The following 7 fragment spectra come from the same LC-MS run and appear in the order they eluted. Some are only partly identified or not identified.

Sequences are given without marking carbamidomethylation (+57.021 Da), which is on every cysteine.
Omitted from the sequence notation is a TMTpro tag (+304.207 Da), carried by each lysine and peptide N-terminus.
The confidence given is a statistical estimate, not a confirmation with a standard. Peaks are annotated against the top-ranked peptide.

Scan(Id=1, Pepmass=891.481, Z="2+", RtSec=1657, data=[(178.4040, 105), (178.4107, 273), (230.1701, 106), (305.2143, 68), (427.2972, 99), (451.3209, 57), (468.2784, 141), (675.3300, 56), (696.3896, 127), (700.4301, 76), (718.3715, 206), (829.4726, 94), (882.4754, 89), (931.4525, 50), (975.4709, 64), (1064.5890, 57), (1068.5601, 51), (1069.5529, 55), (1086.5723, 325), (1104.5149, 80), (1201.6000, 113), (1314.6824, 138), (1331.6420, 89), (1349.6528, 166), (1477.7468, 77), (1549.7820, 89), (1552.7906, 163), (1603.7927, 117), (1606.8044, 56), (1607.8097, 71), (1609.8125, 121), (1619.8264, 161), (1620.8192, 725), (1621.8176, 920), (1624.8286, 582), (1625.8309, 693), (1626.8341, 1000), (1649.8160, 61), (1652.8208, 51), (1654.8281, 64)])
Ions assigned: y1 at 451.32 | y4 at 829.47 | y6 at 1086.57 | y7 at 1201.60 | y8 at 1314.68 | b1 at 468.28 | b3 at 696.39 | b6 at 1104.51 | b8 at 1331.64 | y6-H2O at 1068.56 | y6-NH3 at 1069.55 | parent-H2O^2 at 882.48 | tag ion at 305.21
Ranked matches:
1. YIDQEELNK + a sodium ion in place of a proton (+21.982 Da) (site open)	0.90
Measured neutral mass: 1780.947 Da

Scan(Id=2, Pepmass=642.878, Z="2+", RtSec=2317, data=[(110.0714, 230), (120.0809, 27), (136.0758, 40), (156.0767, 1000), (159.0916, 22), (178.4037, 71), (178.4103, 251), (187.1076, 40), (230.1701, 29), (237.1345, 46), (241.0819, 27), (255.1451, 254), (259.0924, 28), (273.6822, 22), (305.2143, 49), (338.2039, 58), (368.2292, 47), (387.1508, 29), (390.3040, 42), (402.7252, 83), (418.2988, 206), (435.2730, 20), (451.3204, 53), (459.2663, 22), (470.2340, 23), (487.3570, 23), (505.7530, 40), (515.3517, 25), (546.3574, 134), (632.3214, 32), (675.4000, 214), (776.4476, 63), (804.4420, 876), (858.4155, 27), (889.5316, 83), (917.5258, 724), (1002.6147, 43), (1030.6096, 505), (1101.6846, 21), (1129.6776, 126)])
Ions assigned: y1 at 156.08 | y2 at 255.15 | y3 at 368.23 | b1 at 418.30 | b2 at 546.36 | b3 at 675.40 | b4 at 804.44 | b5 at 917.53 | b6 at 1030.61 | b7 at 1129.68 | y2-H2O at 237.13 | a1 at 390.30 | a4 at 776.45 | a5 at 889.53 | a6 at 1002.61 | a7 at 1101.68 | EE-H2O internal at 241.08 | EE internal at 259.09 | QEE internal at 387.15 | imm H at 110.07 | tag ion at 305.21
Ranked matches:
1. IQEEILVH	0.99
PTMs: only the fixed ones; Formula: C52[13C]7H98N12[15N]2O17; Explained intensity: 84%; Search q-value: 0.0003; Measured neutral mass: 1283.741 Da; Peptide ends: one end was not made by the enzyme

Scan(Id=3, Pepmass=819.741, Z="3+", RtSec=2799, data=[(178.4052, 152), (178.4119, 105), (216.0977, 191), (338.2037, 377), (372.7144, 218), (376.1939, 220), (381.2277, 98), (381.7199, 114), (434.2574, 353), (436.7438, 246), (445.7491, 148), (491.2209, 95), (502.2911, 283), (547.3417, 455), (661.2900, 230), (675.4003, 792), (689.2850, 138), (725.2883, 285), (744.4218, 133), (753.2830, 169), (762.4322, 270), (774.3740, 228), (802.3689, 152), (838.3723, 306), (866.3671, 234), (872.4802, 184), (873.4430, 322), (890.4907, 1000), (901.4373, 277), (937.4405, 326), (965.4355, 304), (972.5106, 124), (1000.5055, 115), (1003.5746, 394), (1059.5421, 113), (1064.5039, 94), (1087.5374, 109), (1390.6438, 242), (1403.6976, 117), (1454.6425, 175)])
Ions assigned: y3 at 376.19 | y4 at 491.22 | y6 at 753.28 | y7 at 866.37 | y8 at 965.44 | y9 at 1064.50 | y13 at 1454.64 | b1 at 434.26 | b2 at 547.34 | b3 at 675.40 | b4 at 762.43 | b5 at 890.49 | b6 at 1003.57 | y6-CH4SO at 689.29 | y7-CH4SO at 802.37 | y8-CH4SO at 901.44 | y9-CH4SO at 1000.51 | y10-CH4SO at 1087.54 | y13-CH4SO at 1390.64 | b4-H2O at 744.42 | b5-H2O at 872.48 | QS internal at 216.10
Ranked matches:
1. ELQSQISDTSVVLS[Formyl]M[Oxidation]DNSR	0.50
2. ELQSQIS[Formyl]DTSVVLSM[Oxidation]DNSR	0.15
3. ELQSQISDTS[Formyl]VVLSM[Oxidation]DNSR	0.15
4. ELQSQISDT[Formyl]SVVLSM[Oxidation]DNSR	0.10
Measured neutral mass: 2456.201 Da

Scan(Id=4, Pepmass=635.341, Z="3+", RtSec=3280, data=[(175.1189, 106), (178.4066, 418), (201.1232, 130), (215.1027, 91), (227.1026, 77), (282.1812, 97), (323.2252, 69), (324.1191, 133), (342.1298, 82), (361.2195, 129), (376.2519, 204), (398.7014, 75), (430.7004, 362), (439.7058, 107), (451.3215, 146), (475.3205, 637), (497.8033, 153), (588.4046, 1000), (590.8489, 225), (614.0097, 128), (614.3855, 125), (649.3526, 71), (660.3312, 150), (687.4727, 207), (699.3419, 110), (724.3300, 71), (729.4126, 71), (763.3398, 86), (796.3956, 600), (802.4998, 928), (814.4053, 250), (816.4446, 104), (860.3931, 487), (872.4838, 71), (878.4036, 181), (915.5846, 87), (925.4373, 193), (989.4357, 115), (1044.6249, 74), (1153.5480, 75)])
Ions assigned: y1 at 175.12 | y3 at 361.22 | y7 at 763.34 | y8 at 860.39 | y8^2 at 430.70 | y9 at 989.44 | b1 at 376.25 | b2 at 475.32 | b3 at 588.40 | b4 at 687.47 | b5 at 802.50 | b6 at 915.58 | b7 at 1044.62 | y7-CH4SO at 699.34 | y8-CH4SO at 796.40 | y8-CH4SO^2 at 398.70 | y9-CH4SO at 925.44 | y11-CH4SO at 1153.55 | parent-CH4SO^3 at 614.01 | VD internal at 215.10 | EP internal at 227.10
Ranked matches:
1. AVLVDLEPGTM[Oxidation]D[Dehydrated]SVR	0.30
2. AVLVDLEPGT[Dehydrated]M[Oxidation]DSVR	0.30
Measured neutral mass: 1903.001 Da

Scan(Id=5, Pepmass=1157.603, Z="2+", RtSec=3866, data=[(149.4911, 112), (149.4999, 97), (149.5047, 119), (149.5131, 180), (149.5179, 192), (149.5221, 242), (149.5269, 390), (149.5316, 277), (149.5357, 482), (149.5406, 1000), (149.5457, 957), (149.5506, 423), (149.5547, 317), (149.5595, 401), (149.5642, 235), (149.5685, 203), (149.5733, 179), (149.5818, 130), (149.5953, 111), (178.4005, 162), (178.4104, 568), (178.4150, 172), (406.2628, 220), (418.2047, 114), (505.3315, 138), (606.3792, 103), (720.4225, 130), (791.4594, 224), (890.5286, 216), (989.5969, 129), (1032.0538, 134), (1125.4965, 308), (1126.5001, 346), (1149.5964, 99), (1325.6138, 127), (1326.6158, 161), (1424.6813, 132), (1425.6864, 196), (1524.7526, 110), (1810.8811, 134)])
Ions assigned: y3 at 418.20 | y9 at 1125.50 | y11 at 1325.61 | y12 at 1424.68 | b1 at 406.26 | b2 at 505.33 | b3 at 606.38 | b4 at 720.42 | b5 at 791.46 | b6 at 890.53 | b7 at 989.60 | y9 13C at 1126.50 | y11 13C at 1326.62 | y12 13C at 1425.69
Ranked matches:
1. TVTNAVVTVPAYFNDS[Formyl]QR	0.85
PTMs: formylation on S16; Formula: C96[13C]7H161N25[15N]2O33; Explained intensity: 26%; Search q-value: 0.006; Measured neutral mass: 2313.191 Da

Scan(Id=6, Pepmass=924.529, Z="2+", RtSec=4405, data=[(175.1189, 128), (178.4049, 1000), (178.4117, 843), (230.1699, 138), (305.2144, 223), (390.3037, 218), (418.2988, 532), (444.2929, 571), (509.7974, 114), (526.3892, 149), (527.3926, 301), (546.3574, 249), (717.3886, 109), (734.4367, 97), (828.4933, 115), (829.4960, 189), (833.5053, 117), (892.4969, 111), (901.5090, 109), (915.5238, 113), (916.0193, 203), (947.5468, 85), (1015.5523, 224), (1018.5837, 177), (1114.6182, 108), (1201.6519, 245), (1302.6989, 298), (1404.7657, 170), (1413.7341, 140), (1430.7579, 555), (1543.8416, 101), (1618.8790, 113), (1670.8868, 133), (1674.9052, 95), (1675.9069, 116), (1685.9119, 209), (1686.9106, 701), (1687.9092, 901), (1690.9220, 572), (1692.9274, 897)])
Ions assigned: y1 at 175.12 | y4 at 444.29 | y7 at 717.39 | y9 at 901.51 | y10 at 1015.55 | y11 at 1114.62 | y12 at 1201.65 | y13 at 1302.70 | y14 at 1430.76 | b1 at 418.30 | b2 at 546.36 | b4 at 734.44 | b5 at 833.51 | b6 at 947.55 | b7 at 1018.58 | b11 at 1404.77 | y14-NH3 at 1413.73 | a1 at 390.30 | parent-H2O^2 at 915.52 | parent-NH3^2 at 916.02 | tag ion at 305.21
Ranked matches:
1. IQTSVNALSADVLGR	0.99
PTMs: only the fixed ones; Formula: C73[13C]7H139N21[15N]2O26; Explained intensity: 41%; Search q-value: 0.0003; Measured neutral mass: 1847.043 Da; Peptide ends: one end was not made by the enzyme

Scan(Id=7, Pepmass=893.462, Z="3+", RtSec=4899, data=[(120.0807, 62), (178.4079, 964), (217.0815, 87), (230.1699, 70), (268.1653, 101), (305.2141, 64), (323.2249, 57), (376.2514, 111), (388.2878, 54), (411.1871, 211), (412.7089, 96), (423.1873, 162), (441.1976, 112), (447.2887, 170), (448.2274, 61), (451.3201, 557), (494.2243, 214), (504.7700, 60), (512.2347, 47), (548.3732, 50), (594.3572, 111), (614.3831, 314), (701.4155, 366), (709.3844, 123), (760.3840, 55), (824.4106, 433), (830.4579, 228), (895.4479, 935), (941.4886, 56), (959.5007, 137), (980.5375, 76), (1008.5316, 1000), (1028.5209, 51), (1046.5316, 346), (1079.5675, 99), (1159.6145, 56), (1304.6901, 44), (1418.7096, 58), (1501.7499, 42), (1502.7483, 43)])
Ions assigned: y1 at 451.32 | y2 at 614.38 | y3 at 701.42 | y4 at 830.46 | y5 at 959.50 | y6 at 1046.53 | y7 at 1159.61 | b1 at 376.25 | b2 at 447.29 | b3 at 594.36 | b4 at 709.38 | b5 at 824.41 | b6 at 895.45 | b7 at 1008.53 | b8 at 1079.57 | b11 at 1418.71 | y5-H2O at 941.49 | y6-H2O at 1028.52 | b12-H2O at 1501.75 | a7 at 980.54 | SE internal at 217.08 | AELD[Dehydrated] internal at 411.19 | ELD[Dehydrated]T internal at 441.20 | imm F at 120.08 | tag ion at 305.21 | b12-H2O 13C at 1502.75
Ranked matches:
1. AAFDDAIAELD[Dehydrated]TLSEESYK	0.55
2. AAFDDAIAE[Dehydrated]LDTLSEESYK	0.20
3. AAFDDAIAELDT[Dehydrated]LSEESYK	0.10
Measured neutral mass: 2677.364 Da

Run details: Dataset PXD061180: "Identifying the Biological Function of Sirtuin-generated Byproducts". This sample is of Homo sapiens origin. The protease here was trypsin. Mass spectrometer Orbitrap Fusion Lumos, fragmentation HCD.